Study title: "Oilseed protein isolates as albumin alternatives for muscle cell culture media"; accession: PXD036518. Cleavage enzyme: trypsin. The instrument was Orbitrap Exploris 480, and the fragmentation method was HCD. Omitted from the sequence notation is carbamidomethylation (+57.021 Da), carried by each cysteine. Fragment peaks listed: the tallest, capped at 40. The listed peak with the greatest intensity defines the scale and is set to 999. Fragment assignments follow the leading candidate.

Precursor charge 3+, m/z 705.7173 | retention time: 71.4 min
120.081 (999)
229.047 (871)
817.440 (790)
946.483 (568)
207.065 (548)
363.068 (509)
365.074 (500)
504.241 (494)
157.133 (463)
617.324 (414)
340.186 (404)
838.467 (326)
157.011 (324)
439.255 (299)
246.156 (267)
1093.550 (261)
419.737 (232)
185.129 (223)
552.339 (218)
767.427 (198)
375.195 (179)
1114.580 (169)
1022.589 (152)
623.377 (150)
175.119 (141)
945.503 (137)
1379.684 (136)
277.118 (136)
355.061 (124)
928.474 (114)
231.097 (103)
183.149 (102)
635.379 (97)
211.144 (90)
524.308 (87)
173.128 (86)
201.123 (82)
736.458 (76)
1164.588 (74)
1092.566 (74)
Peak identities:
175.119 y1
246.156 y2
375.195 y3
504.241 y4
617.324 y5
817.440 y7
946.483 y8
1093.550 y9
1164.588 y10
1379.684 y12
185.129 b2
524.308 b5
623.377 b6
736.458 b7
1022.589 b10
928.474 y8-H2O
157.133 a2
173.128 internal IS-CO
183.149 internal LP-CO
201.123 internal IS
211.144 internal LP
277.118 internal FQ[+0.9840]
340.186 internal PLE
439.255 internal PLEV
552.339 internal PLEVI
120.081 imm. F
Peptide: ALPLEVITNAFQ[+0.9840]ISLEEAR (0.50) or ALPLEVLTNAFQ[+0.9840]ISLEEAR (0.50)
I/L variants: identical fragment masses.